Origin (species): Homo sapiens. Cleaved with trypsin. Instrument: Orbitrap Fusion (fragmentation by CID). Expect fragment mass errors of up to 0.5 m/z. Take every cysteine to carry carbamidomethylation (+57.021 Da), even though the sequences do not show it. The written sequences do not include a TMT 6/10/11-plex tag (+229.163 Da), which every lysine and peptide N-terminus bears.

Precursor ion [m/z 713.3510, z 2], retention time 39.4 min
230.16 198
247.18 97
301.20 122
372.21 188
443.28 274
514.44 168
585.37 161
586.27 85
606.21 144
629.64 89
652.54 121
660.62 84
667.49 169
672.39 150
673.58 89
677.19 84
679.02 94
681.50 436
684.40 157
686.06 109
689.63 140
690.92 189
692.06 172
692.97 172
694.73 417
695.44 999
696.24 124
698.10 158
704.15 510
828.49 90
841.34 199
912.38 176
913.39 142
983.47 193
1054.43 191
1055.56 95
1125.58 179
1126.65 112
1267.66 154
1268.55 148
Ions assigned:
ion	m/z
y8+	841.34
y9+	912.38
y10+	983.47
y11+	1054.43
y12+	1125.58
b1+	301.20
b2+	372.21
b3+	443.28
b4+	514.44
b5+	585.37
b6+	672.39
b8-H2O+	828.49
parent-H2O++	704.15
y11+ 13C	1055.56
y12+ 13C	1126.65
Match: AAAAASSSASCSR
Estimated confidence: high
Close rivals: none
PTMs: only the fixed ones; Chemical formula: C52[13C]4H97N18[15N]O22S; Termini: one end was not made by the enzyme; Stretches of unproven order: S7-R13